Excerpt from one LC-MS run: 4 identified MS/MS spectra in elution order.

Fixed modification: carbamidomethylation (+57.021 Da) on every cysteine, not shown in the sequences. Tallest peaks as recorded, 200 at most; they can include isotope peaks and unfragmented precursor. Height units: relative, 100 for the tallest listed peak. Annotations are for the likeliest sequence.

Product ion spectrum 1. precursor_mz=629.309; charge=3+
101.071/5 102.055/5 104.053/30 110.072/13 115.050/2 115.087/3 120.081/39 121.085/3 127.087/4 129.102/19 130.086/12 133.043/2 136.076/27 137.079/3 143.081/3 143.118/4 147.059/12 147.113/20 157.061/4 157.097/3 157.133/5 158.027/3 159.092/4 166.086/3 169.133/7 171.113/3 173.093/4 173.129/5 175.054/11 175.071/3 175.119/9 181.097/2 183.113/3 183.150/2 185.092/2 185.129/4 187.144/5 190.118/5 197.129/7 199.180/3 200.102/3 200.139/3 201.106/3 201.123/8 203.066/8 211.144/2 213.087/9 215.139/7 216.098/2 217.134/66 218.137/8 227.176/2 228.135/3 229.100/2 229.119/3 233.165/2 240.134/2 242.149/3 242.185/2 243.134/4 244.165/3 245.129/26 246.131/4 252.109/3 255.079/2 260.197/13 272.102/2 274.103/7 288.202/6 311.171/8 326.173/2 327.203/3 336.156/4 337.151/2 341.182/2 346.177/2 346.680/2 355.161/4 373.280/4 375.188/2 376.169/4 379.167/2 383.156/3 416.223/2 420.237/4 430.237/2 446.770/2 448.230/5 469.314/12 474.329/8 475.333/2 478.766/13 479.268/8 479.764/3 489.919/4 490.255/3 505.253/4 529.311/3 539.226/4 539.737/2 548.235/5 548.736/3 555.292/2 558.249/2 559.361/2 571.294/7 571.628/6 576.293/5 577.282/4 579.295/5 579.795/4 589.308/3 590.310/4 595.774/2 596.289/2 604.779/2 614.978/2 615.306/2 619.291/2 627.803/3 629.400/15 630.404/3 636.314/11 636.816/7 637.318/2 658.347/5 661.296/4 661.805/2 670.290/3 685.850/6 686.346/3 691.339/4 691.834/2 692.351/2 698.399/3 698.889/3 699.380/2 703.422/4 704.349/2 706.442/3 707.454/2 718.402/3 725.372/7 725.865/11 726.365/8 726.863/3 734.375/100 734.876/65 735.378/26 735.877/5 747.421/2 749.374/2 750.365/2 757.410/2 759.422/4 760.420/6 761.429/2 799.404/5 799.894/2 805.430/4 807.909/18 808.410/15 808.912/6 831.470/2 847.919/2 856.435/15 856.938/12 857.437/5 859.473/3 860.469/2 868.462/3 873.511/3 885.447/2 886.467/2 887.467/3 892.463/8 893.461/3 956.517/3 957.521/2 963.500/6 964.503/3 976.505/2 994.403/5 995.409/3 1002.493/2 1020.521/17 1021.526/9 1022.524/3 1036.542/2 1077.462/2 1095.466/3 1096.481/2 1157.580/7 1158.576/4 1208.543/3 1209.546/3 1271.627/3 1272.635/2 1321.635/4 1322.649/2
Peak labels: 147.113 y_1+ +K; 260.197 y_2+ +L; 373.280 y_3+ +L; 187.144 y_3++; 474.329 y_4+ +T; 718.402 y_6+ +ED; 805.430 y_7+ +S; 892.463 y_8+ +S; 963.500 y_9+ +A; 1020.521 y_10+ +G; 1157.580 y_11+ +H; 579.295 y_11++; 1271.627 y_12+ +N; 636.314 y_12++; 685.850 y_13++ +V; 734.375 y_14++ +P; 489.919 y_14+++; 807.909 y_15++ +F; 856.435 y_16++ +P; 571.294 y_16+++; 175.054 b_1+ +(+43.01)-M; 129.102 y_1-H2O+; 130.086 y_1-NH3+; 242.185 y_2-H2O+; 725.372 y_14-H2O++; 725.865 y_14-NH3++; 799.404 y_15-NH3++; 847.919 y_16-NH3++; 147.059 a_1+; 157.061 SS-H2O internal; 169.133 PV-CO internal; 175.071 SS internal; 197.129 PV internal; 199.180 LL-CO internal; 215.139 TL internal; 216.098 GAS internal; 217.134 PF-CO internal; 227.176 LL internal; 245.129 PF internal; 252.109 NH internal; 311.171 PVN internal; 448.230 PVNH internal; 505.253 PVNHG internal; 555.292 PFPVN internal; 576.293 PVNHGA internal; 692.351 PFPVNH internal; 102.055 immonium E; 104.053 immonium M; 110.072 immonium H; 120.081 immonium F; 121.085 immonium F 13C; 218.137 PF-CO internal 13C; 246.131 PF internal 13C; 475.333 y_4+ 13C; 490.255 y_14+++ 13C; 571.628 y_16+++ 13C; 579.795 y_11++ 13C; 636.816 y_12++ 13C; 637.318 y_12++ 13C2; 686.346 y_13++ 13C; 726.365 y_14-NH3++ 13C; 726.863 y_14-NH3++ 13C2; 734.876 y_14++ 13C; 735.378 y_14++ 13C2; 735.877 y_14++ 13C3; 808.410 y_15++ 13C; 808.912 y_15++ 13C2; 856.938 y_16++ 13C; 857.437 y_16++ 13C2; 893.461 y_8+ 13C; 964.503 y_9+ 13C; 1021.526 y_10+ 13C; 1022.524 y_10+ 13C2; 1158.576 y_11+ 13C; 1272.635 y_12+ 13C
First choice: (+43.01)-MPFPVNHGASSEDTLLK (99%)
Elemental formula: C82H128N22O27S; Calculated monoisotopic mass: 1884.9040 Da

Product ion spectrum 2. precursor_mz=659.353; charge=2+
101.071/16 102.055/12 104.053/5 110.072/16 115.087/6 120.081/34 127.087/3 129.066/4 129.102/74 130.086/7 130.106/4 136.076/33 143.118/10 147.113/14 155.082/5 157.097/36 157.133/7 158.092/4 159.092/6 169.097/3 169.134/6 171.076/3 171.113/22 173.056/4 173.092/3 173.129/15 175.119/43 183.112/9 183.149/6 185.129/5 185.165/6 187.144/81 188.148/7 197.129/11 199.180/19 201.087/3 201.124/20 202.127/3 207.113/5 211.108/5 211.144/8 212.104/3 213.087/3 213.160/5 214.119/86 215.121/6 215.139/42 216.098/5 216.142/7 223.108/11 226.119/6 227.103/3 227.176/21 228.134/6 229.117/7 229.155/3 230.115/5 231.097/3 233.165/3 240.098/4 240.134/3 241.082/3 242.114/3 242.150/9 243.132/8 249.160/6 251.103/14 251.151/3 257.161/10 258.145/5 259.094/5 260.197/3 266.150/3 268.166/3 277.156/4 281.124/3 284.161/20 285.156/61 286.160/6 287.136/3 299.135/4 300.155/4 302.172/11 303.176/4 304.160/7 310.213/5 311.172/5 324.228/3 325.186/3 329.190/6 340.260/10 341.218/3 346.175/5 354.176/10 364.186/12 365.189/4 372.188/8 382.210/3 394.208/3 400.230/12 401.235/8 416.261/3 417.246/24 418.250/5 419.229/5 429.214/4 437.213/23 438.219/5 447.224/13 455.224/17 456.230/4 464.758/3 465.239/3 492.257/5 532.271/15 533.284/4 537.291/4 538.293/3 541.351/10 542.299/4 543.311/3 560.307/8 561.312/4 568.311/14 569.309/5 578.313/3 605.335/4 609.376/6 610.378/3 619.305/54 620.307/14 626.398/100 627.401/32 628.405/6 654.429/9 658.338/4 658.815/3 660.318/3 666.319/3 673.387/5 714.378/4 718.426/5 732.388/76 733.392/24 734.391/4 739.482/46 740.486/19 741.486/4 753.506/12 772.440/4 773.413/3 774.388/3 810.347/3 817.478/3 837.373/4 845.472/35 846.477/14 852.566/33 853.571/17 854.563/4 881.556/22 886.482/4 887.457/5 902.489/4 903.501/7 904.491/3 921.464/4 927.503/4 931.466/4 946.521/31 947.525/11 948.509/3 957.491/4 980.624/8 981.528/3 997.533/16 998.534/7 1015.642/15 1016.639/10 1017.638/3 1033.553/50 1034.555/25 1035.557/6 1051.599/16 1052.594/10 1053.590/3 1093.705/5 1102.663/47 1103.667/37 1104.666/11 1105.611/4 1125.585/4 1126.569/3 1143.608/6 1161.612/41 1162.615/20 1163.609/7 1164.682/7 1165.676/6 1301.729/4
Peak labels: 175.119 y_1+ +R; 304.160 y_2+ +E; 417.246 y_3+ +I; 532.271 y_4+ +D; 619.305 y_5+ +S; 732.388 y_6+ +L; 845.472 y_7+ +L; 946.521 y_8+ +T; 1033.553 y_9+ +S; 1161.612 y_11+ +GA; 157.097 b_1+ +(+43.01)-I; 214.119 b_2+ +G; 285.156 b_3+ +A; 372.188 b_4+ +S; 158.092 y_1-NH3+; 287.136 y_2-NH3+; 714.378 y_6-H2O+; 464.758 y_8-H2O++; 354.176 b_4-H2O+; 455.224 b_5-H2O+; 568.311 b_6-H2O+; 1125.585 b_11-H2O+; 129.102 a_1+; 257.161 a_3+; 216.098 GAS internal; 284.161 STL-H2O internal; 302.172 STL internal; 102.055 immonium E; 130.106 a_1+ 13C; 215.121 b_2+ 13C; 286.160 b_3+ 13C; 303.176 STL internal 13C; 418.250 y_3+ 13C; 456.230 b_5-H2O+ 13C; 620.307 y_5+ 13C; 733.392 y_6+ 13C; 734.391 y_6+ 13C2; 846.477 y_7+ 13C; 947.525 y_8+ 13C; 1034.555 y_9+ 13C; 1035.557 y_9+ 13C2; 1162.615 y_11+ 13C; 1163.609 y_11+ 13C2
First choice: (+43.01)-IGASTLLSDIER (99%)
Elemental formula: C55H96N16O21; Calculated monoisotopic mass: 1316.6936 Da

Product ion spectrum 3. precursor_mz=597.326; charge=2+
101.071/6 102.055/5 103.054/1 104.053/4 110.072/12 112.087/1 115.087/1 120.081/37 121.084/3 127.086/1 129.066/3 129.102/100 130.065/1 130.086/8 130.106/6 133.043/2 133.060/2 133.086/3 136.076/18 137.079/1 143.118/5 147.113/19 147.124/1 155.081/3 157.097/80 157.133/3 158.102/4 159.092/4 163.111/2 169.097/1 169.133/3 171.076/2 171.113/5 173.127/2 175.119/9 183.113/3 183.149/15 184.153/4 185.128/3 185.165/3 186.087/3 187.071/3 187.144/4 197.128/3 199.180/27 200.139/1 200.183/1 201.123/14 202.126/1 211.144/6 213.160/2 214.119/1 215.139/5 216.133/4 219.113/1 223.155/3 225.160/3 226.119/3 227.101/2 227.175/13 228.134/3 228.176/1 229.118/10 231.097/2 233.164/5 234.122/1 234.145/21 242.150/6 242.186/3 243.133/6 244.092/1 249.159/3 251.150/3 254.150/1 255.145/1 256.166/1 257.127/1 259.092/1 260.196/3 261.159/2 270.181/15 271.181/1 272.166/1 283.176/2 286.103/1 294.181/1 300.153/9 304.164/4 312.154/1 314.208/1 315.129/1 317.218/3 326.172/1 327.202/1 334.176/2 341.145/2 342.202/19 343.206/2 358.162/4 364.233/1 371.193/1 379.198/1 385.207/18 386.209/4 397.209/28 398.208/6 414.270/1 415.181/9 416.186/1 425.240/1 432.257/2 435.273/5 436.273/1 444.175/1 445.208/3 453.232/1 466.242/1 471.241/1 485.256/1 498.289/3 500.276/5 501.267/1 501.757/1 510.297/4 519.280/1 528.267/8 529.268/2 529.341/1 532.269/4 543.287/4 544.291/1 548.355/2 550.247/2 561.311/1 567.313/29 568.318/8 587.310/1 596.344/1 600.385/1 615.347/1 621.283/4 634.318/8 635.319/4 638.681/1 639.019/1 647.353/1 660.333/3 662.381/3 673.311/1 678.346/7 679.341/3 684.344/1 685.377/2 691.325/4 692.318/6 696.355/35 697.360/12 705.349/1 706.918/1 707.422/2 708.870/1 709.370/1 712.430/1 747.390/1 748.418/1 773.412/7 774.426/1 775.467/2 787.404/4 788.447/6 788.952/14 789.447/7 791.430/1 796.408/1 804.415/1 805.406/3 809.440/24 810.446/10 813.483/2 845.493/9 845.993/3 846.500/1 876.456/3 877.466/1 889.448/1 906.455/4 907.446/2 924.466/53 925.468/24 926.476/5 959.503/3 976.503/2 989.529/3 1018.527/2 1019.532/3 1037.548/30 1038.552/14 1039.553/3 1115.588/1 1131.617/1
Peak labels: 147.113 y_1+ +K; 234.145 y_2+ +S; 397.209 y_3+ +Y; 567.313 y_5+ +GL; 696.355 y_6+ +E; 809.440 y_7+ +I; 924.466 y_8+ +D; 1037.548 y_9+ +L; 519.280 y_9++; 157.097 b_1+ +(+43.01)-L; 270.181 b_2+ +L; 385.207 b_3+ +D; 498.289 b_4+ +I; 130.086 y_1-NH3+; 216.133 y_2-H2O+; 379.198 y_3-H2O+; 678.346 y_6-H2O+; 791.430 y_7-H2O+; 906.455 y_8-H2O+; 907.446 y_8-NH3+; 1019.532 y_9-H2O+; 129.102 a_1+; 242.186 a_2+; 143.118 GL-CO internal; 171.113 GL internal; 187.071 EG internal; 201.123 LD-CO internal; 215.139 IE-CO internal; 229.118 LD internal; 243.133 IE internal; 300.153 IEG internal; 334.176 GLY internal; 342.202 LDI internal; 358.162 DIE internal; 415.181 DIEG internal; 102.055 immonium E; 136.076 immonium Y; 130.106 a_1+ 13C; 137.079 immonium Y 13C; 158.102 b_1+ 13C; 202.126 LD-CO internal 13C; 271.181 b_2+ 13C; 343.206 LDI internal 13C; 386.209 b_3+ 13C; 398.208 y_3+ 13C; 416.186 DIEG internal 13C; 568.318 y_5+ 13C; 697.360 y_6+ 13C; 810.446 y_7+ 13C; 925.468 y_8+ 13C; 926.476 y_8+ 13C2; 1038.552 y_9+ 13C; 1039.553 y_9+ 13C2
First choice: (+43.01)-LLDIEGLYSK (99%)
Elemental formula: C54H88N12O18; Calculated monoisotopic mass: 1192.6340 Da

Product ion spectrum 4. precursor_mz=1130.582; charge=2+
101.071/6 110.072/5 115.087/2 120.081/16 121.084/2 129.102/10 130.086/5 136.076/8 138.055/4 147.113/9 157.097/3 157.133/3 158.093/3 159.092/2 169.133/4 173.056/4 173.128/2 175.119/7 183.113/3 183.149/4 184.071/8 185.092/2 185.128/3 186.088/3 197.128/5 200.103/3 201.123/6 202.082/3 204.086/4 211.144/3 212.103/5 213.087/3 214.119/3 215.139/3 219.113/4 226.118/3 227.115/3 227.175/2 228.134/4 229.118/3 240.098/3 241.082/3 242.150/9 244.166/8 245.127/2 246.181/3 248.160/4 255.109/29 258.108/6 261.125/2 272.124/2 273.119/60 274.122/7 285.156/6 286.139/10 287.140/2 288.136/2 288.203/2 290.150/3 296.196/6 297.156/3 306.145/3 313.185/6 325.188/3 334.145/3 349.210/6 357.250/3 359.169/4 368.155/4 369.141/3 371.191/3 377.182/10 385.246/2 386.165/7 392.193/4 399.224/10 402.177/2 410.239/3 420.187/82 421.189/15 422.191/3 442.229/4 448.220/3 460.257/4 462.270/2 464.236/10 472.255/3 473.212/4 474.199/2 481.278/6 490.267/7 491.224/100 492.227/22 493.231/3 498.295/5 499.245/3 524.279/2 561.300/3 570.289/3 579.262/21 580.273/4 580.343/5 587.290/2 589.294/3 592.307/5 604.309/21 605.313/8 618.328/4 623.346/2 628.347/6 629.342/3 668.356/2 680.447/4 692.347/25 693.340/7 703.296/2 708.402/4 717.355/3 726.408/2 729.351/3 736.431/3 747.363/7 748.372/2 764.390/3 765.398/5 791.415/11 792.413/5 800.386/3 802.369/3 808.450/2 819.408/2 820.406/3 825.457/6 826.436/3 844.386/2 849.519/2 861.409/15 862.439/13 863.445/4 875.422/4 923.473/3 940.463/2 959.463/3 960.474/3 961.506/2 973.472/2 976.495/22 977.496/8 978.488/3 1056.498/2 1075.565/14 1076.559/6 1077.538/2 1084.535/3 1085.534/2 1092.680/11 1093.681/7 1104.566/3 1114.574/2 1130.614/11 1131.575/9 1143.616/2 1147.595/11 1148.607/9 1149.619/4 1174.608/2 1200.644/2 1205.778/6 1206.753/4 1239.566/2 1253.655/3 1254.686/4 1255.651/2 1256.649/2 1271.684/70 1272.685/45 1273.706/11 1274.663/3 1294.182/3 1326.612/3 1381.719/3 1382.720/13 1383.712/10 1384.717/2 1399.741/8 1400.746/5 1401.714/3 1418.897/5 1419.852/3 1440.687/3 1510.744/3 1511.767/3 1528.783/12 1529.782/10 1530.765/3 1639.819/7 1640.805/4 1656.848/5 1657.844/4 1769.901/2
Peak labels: 147.113 y_1+ +K; 248.160 y_2+ +T; 349.210 y_3+ +T; 464.236 y_4+ +D; 579.262 y_5+ +D; 692.347 y_6+ +I; 791.415 y_7+ +V; 976.495 y_9+ +NA; 1075.565 y_10+ +V; 1271.684 y_12+ +PV; 1399.741 y_13+ +Q; 1528.783 y_14+ +E; 1656.848 y_15+ +Q; 202.082 b_2+ +(+43.01)-AS; 273.119 b_3+ +A; 420.187 b_4+ +F; 491.224 b_5+ +A; 604.309 b_6+ +L; 861.409 b_8+ +QE; 129.102 y_1-H2O+; 130.086 y_1-NH3+; 959.463 y_9-NH3+; 1381.719 y_13-H2O+; 1382.720 y_13-NH3+; 1511.767 y_14-NH3+; 1639.819 y_15-NH3+; 820.406 y_15-NH3++; 184.071 b_2-H2O+; 255.109 b_3-H2O+; 402.177 b_4-H2O+; 473.212 b_5-H2O+; 844.386 b_8-NH3+; 245.127 a_3+; 392.193 a_4+; 157.133 AL-CO internal; 158.093 NA-CO internal; 169.133 PV-CO internal; 185.128 AL internal; 186.088 NA internal; 197.128 PV internal; 201.123 ID-CO internal; 214.119 VN internal; 219.113 AF internal; 226.118 QP internal; 229.118 ID internal; 240.098 QE-H2O internal; 242.150 LQ internal; 258.108 QE internal; 285.156 VNA internal; 288.136 SAF-H2O internal; 290.150 AFA internal; 296.196 PVV internal; 306.145 SAF internal; 313.185 ALQ internal; 325.188 QPV internal; 368.155 QEQ-H2O internal; 371.191 LQE internal; 377.182 SAFA internal; 386.165 QEQ internal; 399.224 AVID internal; 410.239 PVVN internal; 442.229 ALQE internal; 460.257 FALQ internal; 481.278 PVVNA internal; 580.343 PVVNAV internal; 101.071 immonium Q; 120.081 immonium F; 121.084 immonium F 13C; 274.122 b_3+ 13C; 421.189 b_4+ 13C; 422.191 b_4+ 13C2; 492.227 b_5+ 13C; 493.231 b_5+ 13C2; 605.313 b_6+ 13C; 792.413 y_7+ 13C; 960.474 y_9-NH3+ 13C; 977.496 y_9+ 13C; 1076.559 y_10+ 13C; 1272.685 y_12+ 13C; 1383.712 y_13-NH3+ 13C; 1384.717 y_13-NH3+ 13C2; 1400.746 y_13+ 13C; 1529.782 y_14+ 13C; 1657.844 y_15+ 13C
First choice: (+43.01)-ASAFALQEQPVVNAVIDDTTK (99%)
Elemental formula: C98H158N26O35; Calculated monoisotopic mass: 2259.1383 Da

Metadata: The sample was taken from Homo sapiens. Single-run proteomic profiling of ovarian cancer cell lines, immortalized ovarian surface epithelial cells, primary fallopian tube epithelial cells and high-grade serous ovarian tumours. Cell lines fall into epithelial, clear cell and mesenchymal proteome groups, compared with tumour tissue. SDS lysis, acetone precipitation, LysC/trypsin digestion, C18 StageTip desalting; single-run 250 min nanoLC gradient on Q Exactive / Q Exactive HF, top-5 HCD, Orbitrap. Conditions of this sample: material: cell line; strain: KURAMOCHI. The protein sample was treated with trypsin for digestion. The experiment used HCD for fragmentation.